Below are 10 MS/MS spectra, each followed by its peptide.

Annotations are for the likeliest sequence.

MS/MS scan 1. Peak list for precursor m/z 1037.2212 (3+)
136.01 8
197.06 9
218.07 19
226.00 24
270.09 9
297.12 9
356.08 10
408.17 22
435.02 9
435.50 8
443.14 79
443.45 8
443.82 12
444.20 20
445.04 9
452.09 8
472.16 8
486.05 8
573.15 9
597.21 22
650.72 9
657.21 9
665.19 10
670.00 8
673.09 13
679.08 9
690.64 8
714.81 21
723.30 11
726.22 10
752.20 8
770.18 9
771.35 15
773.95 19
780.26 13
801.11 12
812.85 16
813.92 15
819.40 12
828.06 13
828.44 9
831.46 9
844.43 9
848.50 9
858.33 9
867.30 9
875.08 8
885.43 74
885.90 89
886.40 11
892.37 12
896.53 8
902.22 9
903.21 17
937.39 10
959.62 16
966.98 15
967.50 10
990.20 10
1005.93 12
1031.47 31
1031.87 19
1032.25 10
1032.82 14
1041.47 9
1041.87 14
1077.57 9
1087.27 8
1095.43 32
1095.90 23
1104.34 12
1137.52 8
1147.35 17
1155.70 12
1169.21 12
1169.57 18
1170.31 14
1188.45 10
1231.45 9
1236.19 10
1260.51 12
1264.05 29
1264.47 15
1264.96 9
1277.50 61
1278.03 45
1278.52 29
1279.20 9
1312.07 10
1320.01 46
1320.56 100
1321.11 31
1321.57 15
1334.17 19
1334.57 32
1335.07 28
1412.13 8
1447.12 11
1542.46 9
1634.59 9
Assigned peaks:
* 136.01 = imm Y
* 218.07 = y2
* 270.09 = b2
* 443.14 = y4
* 650.72 = b11^2
* 771.35 = b13^2
* 828.06 = b14^2
* 885.90 = b15^2
* 966.98 = b16^2
* 1095.43 = b18^2
* 1169.57 = b19^2
* 1277.50 = b21^2
* 1334.57 = b22^2
* 1447.12 = b24^2
Interpretation: LRPNPIRPIIEELIDYEQFC[Carbamidomethyl]GIPQAK (prob. 99%)
Order taken from the database: L1-R2, P3-E11, E12-L13, E17-Q18, C20-G21, P23-Q24, A25-K26

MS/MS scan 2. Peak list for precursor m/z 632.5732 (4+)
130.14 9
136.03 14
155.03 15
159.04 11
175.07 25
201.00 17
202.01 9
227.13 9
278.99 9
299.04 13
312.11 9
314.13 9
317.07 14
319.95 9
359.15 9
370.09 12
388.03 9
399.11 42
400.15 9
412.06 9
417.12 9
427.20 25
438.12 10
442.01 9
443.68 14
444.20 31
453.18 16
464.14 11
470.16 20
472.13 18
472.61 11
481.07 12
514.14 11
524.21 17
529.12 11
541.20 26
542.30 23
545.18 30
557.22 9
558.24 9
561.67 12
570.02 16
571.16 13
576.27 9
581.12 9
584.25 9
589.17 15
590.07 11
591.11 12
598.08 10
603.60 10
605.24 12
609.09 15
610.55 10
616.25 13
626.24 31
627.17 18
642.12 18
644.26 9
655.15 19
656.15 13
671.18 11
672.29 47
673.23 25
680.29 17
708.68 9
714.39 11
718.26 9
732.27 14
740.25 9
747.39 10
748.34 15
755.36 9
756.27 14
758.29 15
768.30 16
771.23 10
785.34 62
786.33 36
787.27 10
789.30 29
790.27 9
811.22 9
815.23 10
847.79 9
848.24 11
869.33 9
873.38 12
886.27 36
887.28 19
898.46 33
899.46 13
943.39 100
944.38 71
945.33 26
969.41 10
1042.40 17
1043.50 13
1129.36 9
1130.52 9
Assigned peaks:
* 136.03 = imm Y
* 175.07 = y1
* 312.11 = y2
* 314.13 = b3
* 399.11 = y3
* 400.15 = y3 isotope
* 427.20 = b4
* 444.20 = y8^2
* 453.18 = y4-17
* 470.16 = y4
* 524.21 = b5-17
* 541.20 = b5
* 626.24 = y6
* 672.29 = b6
* 673.23 = b6 isotope
* 768.30 = b7-17
* 785.34 = b7
* 786.33 = b7 isotope
* 789.30 = y7
* 790.27 = y7 isotope
* 815.23 = y16^2
* 869.33 = y8-17
* 886.27 = y8
* 887.28 = y8 isotope
* 898.46 = b8
* 899.46 = b8 isotope
* 943.39 = y9
* 944.38 = y9 isotope
* 969.41 = b9
* 1042.40 = y10
* 1043.50 = y10 isotope
Interpretation: KANINMLLAEADNSVGPYGVASHR (prob. 99%)
Order taken from the database: K1-N3, E10-S14, G19-V20

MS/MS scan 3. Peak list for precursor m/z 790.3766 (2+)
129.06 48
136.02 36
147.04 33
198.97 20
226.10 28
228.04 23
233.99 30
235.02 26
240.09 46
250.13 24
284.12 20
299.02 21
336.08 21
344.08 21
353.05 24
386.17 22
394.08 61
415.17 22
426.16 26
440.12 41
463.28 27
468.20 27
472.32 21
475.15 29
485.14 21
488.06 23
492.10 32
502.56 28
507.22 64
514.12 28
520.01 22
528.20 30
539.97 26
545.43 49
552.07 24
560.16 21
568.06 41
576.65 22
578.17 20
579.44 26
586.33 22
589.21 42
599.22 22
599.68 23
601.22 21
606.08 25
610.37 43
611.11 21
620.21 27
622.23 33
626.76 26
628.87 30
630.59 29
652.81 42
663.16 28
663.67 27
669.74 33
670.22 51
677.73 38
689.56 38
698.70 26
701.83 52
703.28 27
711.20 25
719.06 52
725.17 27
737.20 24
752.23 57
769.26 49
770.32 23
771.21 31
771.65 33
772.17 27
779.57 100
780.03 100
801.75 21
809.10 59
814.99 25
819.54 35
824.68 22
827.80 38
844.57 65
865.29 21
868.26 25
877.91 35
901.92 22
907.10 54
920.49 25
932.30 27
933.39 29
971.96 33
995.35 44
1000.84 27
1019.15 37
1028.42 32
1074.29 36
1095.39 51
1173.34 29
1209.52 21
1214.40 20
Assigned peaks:
* 129.06 = y1-18
* 136.02 = imm Y
* 147.04 = y1
* 233.99 = y2
* 240.09 = b2-18
* 353.05 = b3-18
* 394.08 = y3
* 468.20 = b4-17
* 485.14 = b4
* 507.22 = y4
* 620.21 = a5
* 622.23 = y5
* 769.26 = y6
* 770.32 = y6 isotope
* 932.30 = y7
* 1095.39 = y8
* 1209.52 = y9
Interpretation: KEINYYFDIC[Carbamidomethyl]SK (prob. 99%)
Order taken from the database: K1-I3

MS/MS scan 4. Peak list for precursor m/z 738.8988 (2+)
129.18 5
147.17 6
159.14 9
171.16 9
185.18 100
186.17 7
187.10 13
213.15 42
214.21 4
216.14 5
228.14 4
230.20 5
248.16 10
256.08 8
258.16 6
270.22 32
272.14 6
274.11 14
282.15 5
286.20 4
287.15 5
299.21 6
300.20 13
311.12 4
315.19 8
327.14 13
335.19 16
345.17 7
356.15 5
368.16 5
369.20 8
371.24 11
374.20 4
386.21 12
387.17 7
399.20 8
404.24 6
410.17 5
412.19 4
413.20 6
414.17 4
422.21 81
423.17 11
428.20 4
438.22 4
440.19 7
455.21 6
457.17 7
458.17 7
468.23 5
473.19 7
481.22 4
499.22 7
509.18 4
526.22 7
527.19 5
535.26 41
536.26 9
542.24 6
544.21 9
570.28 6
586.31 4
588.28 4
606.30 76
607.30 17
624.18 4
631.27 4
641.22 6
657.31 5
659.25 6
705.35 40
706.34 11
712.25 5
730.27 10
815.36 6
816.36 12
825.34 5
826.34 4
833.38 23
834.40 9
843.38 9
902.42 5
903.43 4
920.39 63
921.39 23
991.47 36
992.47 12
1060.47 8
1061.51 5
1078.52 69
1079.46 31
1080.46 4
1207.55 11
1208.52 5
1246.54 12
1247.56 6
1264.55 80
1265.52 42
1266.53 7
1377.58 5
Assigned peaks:
* 147.17 = y1
* 185.18 = a2
* 213.15 = b2
* 230.20 = y2-18
* 248.16 = y2
* 270.22 = b3
* 335.19 = y3
* 371.24 = a4
* 399.20 = b4
* 404.24 = y4-18
* 422.21 = y4
* 423.17 = y4 isotope
* 468.23 = b5-18
* 535.26 = y5
* 536.26 = y5 isotope
* 588.28 = y6-18
* 606.30 = y6
* 607.30 = y6 isotope
* 705.35 = y7
* 706.34 = y7 isotope
* 815.36 = y8-18
* 816.36 = y8-17
* 833.38 = y8
* 834.40 = y8 isotope
* 843.38 = a9
* 902.42 = y9-18
* 920.39 = y9
* 921.39 = y9 isotope
* 991.47 = y10
* 992.47 = y10 isotope
* 1060.47 = y11-18
* 1078.52 = y11
* 1079.46 = y11 isotope
* 1207.55 = y12
* 1208.52 = y12 isotope
* 1246.54 = y13-18
* 1264.55 = y13
* 1265.52 = y13 isotope
* 1377.58 = y14
Interpretation: VLGESASQVAISSTK (prob. 99%)
Order taken from the database: none

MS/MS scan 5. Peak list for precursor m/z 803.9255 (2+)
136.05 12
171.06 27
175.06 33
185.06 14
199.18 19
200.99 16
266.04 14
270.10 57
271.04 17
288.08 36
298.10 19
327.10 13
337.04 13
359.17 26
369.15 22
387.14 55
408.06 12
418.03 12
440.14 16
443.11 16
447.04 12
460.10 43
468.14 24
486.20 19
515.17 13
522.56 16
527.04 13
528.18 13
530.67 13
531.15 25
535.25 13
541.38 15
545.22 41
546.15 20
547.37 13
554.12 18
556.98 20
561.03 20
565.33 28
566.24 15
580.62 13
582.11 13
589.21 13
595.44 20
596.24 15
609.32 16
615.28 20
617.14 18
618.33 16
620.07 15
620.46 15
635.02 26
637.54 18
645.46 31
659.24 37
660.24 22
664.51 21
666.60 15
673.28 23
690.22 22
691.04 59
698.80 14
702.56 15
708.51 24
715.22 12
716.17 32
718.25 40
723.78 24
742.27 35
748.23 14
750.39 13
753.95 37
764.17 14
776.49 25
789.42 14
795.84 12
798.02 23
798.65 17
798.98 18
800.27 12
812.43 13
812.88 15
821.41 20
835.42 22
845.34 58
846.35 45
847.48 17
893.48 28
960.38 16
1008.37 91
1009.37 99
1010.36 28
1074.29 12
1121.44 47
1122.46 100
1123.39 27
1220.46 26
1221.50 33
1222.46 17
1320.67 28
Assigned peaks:
* 136.05 = imm Y
* 171.06 = b2-18
* 175.06 = y1
* 270.10 = b3-18
* 288.08 = b3
* 359.17 = y3
* 369.15 = b4-18
* 387.14 = b4
* 468.14 = b5-18
* 486.20 = b5
* 545.22 = y5
* 546.15 = y5 isotope
* 659.24 = y6
* 845.34 = y8
* 1008.37 = y9
* 1121.44 = y10
* 1220.46 = y11
Interpretation: TSVVVIYGENGELAR (prob. 99%)
Order taken from the database: T1-V3, G8-E9, G11-E12, L13-A14

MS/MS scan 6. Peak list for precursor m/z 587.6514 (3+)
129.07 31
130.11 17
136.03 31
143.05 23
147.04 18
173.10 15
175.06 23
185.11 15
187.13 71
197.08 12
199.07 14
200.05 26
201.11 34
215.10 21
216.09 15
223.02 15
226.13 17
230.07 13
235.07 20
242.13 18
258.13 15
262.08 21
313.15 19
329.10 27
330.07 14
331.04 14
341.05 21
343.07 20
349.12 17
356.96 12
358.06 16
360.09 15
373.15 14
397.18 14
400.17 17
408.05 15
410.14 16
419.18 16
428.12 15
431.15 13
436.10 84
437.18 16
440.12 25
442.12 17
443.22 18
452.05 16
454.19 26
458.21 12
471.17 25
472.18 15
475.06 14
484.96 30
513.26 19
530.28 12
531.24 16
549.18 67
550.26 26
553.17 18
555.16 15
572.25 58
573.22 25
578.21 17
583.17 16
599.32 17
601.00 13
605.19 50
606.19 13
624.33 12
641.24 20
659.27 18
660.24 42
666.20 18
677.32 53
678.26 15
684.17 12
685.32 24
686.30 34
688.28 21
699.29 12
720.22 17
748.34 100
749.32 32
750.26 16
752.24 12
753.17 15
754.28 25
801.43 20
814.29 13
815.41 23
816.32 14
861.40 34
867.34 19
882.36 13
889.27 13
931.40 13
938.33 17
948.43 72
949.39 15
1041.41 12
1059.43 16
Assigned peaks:
* 129.07 = y1-18
* 147.04 = y1
* 187.13 = a2
* 197.08 = b2-18
* 215.10 = b2
* 262.08 = y2
* 349.12 = y3
* 431.15 = y8^2
* 436.10 = y4
* 437.18 = y4 isotope
* 458.21 = b4
* 531.24 = y5-18
* 549.18 = y5
* 550.26 = y5 isotope
* 572.25 = b5
* 573.22 = b5 isotope
* 659.27 = y6-18
* 660.24 = y6-17
* 677.32 = y6
* 678.26 = y6 isotope
* 685.32 = b6
* 748.34 = y7
* 749.32 = y7 isotope
* 861.40 = y8
* 948.43 = y9
* 949.39 = y9 isotope
Interpretation: TIKDNIQSLAQISSDK (prob. 99%)
Order taken from the database: T1-I2, K3-D4

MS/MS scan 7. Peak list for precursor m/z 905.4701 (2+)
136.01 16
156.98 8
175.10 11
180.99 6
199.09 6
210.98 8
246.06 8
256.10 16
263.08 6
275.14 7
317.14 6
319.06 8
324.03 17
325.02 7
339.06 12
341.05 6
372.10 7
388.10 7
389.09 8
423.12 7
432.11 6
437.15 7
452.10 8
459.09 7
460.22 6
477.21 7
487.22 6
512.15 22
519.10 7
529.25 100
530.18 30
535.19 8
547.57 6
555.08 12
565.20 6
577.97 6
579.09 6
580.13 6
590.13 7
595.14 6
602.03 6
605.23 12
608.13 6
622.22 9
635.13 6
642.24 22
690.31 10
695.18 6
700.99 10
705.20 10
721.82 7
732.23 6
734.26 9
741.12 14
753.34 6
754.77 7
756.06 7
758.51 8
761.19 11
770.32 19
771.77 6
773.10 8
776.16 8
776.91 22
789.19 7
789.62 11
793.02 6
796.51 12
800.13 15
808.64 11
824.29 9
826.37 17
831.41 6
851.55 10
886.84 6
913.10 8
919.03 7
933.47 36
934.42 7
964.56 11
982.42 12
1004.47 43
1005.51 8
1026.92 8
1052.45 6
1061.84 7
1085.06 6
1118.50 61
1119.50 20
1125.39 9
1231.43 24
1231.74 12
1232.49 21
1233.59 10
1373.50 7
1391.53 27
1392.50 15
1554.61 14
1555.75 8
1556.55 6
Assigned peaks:
* 136.01 = imm Y
* 156.98 = b2
* 175.10 = y1
* 256.10 = b3
* 319.06 = y3
* 432.11 = y4
* 512.15 = y5-17
* 529.25 = y5
* 530.18 = y5 isotope
* 642.24 = y6
* 753.34 = y7-17
* 770.32 = y7
* 789.19 = b7-17
* 933.47 = y8
* 934.42 = y8 isotope
* 1004.47 = y9
* 1005.51 = y9 isotope
* 1118.50 = y10
* 1119.50 = y10 isotope
* 1391.53 = y12
* 1392.50 = y12 isotope
* 1554.61 = y13
* 1555.75 = y13 isotope
Interpretation: GVVYC[Carbamidomethyl]LNAYQIPIGSR (prob. 99%)
Order taken from the database: G1-V2, C5-L6, G14-S15

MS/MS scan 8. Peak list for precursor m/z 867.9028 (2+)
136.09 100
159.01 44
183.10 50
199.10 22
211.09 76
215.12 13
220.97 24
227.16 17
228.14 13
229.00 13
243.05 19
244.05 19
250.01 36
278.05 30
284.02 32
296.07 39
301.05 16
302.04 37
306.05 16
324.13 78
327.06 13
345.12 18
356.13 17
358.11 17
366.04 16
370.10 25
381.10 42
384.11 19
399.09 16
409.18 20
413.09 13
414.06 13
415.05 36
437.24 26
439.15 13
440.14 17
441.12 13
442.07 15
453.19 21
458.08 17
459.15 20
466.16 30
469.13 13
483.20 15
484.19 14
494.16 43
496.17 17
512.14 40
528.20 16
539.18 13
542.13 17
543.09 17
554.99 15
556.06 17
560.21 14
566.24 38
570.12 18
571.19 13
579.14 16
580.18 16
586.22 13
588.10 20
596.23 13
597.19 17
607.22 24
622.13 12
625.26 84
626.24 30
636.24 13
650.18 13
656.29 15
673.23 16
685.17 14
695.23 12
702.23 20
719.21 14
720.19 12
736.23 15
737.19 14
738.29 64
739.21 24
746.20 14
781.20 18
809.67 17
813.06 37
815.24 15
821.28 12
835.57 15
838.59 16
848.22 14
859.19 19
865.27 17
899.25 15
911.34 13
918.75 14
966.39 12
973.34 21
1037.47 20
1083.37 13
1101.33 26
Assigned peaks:
* 136.09 = imm Y
* 278.05 = y3-18
* 284.02 = b3-18
* 296.07 = y3
* 302.04 = b3
* 381.10 = b4-18
* 399.09 = b4
* 494.16 = b5-18
* 512.14 = b5
* 579.14 = y5-17
* 596.23 = y5
* 607.22 = b6-18
* 625.26 = b6
* 626.24 = b6 isotope
* 636.24 = y6-17
* 736.23 = y7-18
* 738.29 = b7
* 739.21 = b7 isotope
Interpretation: EGDPLLLENTGWNYGG (prob. 90%)
Order taken from the database: E1-D3, E8-G11, W12-N13, Y14-G16

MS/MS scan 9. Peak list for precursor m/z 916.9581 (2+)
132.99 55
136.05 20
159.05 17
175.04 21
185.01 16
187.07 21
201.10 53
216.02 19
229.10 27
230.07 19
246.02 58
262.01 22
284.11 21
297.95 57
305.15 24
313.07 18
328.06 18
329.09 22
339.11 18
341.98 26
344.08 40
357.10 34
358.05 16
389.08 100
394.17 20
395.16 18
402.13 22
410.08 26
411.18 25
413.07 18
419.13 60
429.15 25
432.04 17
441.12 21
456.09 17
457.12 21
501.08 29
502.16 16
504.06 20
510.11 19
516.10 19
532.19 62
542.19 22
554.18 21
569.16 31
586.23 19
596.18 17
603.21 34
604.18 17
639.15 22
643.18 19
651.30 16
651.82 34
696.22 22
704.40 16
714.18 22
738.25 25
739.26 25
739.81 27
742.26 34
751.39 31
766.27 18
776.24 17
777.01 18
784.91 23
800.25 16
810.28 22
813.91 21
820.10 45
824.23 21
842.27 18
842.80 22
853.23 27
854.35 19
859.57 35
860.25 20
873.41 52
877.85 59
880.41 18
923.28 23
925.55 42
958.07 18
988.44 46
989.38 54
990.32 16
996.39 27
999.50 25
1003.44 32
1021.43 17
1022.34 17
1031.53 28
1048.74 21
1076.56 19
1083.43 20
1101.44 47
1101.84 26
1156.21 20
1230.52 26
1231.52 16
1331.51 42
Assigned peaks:
* 201.10 = a2
* 229.10 = b2
* 305.15 = y3
* 389.08 = b3
* 402.13 = y4-17
* 419.13 = y4
* 502.16 = b4
* 532.19 = y5
* 603.21 = b5
* 604.18 = b5 isotope
* 714.18 = b6-18
* 859.57 = y15^2
* 873.41 = y8
* 988.44 = y9
* 1101.44 = y10
* 1230.52 = y11
* 1231.52 = y11 isotope
* 1331.51 = y12
Interpretation: DLC[Carbamidomethyl]LTEIDNNIINGTK (prob. 99%)
Order taken from the database: N9-I11, G14-K16

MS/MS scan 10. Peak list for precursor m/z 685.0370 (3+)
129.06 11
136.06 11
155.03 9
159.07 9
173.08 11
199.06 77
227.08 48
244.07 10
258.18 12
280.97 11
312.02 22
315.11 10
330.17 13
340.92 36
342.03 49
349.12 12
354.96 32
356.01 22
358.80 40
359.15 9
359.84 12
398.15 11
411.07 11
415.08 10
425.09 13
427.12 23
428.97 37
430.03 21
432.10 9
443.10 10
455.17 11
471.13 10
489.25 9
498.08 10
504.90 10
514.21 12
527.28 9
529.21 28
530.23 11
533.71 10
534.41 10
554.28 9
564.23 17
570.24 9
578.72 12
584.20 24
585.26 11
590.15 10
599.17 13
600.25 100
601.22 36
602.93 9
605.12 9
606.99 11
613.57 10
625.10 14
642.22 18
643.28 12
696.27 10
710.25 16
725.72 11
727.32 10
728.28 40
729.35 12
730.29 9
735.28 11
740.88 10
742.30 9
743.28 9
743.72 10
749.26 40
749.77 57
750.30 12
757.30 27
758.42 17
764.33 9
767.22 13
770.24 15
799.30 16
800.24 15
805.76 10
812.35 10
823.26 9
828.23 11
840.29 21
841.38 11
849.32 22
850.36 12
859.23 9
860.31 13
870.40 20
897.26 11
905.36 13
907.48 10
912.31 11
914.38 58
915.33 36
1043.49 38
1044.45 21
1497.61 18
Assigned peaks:
* 159.07 = imm W
* 199.06 = a2
* 227.08 = b2
* 315.11 = y3-18
* 425.09 = b4-18
* 443.10 = b4
* 578.72 = y10^2
* 600.25 = y6
* 601.22 = y6 isotope
* 727.32 = b12^2
* 728.28 = y7
* 729.35 = y7 isotope
* 749.77 = y13^2
* 764.33 = b7-18
* 805.76 = y14^2
* 849.32 = y15^2
* 897.26 = b8
* 914.38 = y8
* 915.33 = y8 isotope
* 1043.49 = y9
* 1044.45 = y9 isotope
* 1497.61 = y13
Interpretation: ILESLPEDIEWKPGITGR (prob. 99%)
Order taken from the database: P6-D8, P13-R18

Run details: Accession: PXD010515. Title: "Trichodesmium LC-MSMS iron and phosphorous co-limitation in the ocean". Taxon: Trichodesmium erythraeum IMS101. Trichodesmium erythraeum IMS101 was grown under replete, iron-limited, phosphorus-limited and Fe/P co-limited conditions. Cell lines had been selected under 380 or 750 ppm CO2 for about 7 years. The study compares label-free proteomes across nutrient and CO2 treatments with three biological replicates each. Experimental condition: strain: IMS101. Proteins were cut into peptides with trypsin. Run on Orbitrap Fusion. Low-resolution MS/MS; allow 0.5 m/z on fragment masses.